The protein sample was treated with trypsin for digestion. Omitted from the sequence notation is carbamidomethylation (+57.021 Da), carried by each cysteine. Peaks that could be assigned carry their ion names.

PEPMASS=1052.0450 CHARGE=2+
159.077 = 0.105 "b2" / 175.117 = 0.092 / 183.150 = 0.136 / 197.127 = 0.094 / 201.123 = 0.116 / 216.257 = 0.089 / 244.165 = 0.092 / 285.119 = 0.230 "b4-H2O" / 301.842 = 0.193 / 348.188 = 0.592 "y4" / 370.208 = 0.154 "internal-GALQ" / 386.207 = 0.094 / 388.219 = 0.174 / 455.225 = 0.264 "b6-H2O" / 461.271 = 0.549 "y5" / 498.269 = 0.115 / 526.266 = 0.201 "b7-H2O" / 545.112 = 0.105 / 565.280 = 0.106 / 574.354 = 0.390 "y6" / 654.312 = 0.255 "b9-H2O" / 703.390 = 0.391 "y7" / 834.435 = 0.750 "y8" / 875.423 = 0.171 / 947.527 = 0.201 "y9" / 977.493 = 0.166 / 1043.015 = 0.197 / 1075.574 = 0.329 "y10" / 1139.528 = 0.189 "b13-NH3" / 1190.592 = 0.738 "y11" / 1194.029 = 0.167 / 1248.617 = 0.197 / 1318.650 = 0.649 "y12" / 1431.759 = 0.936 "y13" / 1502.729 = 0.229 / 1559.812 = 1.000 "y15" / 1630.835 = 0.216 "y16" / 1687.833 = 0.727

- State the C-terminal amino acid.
  Lysine, i.e. K.

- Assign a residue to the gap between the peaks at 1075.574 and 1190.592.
  The spacing comes out at 115.018. That corresponds to aspartate (D), residue mass 115.027.

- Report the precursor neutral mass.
  The m/z less the proton mass (1.00728), all multiplied by 2, is 2102.075 Da.

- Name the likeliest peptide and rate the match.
  SASGLGAGALQDQIMEILGSGK (prob. 0.99)

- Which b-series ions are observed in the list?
  b2.